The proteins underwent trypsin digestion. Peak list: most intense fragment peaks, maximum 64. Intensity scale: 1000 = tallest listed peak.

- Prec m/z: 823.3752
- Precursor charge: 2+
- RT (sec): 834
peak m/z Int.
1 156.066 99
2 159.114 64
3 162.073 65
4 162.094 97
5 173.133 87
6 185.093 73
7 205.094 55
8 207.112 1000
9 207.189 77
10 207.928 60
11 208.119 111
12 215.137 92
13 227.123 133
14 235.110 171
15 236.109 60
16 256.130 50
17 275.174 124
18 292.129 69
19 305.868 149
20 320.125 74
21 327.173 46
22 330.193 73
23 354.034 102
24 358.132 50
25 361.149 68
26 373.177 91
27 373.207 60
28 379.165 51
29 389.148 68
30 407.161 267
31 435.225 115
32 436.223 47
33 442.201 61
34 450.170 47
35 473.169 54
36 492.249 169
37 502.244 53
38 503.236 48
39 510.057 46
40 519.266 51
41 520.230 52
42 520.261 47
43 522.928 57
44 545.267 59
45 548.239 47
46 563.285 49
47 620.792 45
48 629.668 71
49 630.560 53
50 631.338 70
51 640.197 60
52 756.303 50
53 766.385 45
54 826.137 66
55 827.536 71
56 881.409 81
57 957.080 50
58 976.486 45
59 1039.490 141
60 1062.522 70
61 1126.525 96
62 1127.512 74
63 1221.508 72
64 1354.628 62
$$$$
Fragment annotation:
  207.112 a2
  208.119 a2 13C
  235.110 b2
  236.109 b2 13C
  292.129 b3
  320.125 int FGD
  373.177 int GDLS
  379.165 a4
  389.148 b4-H2O
  407.161 b4
  435.225 y4
  436.223 y4 13C
  502.244 b5-H2O
  631.338 y6-CH4SO
  766.385 y7
  881.409 y8
  1039.490 y10
  1062.522 y11-CH4SO
  1126.525 y11
  1127.512 y11 13C
  1354.628 y13
Proposed peptides: {"SFGDLSSADAIM[+15.9949]SNSK": "99%"}
Modifications: oxidation on M12
Formula: C67H108N18O28S
Precursor mass error: +3.5 ppm
Bonds covered: 8 of 15
Peptide ends: one end was not made by the enzyme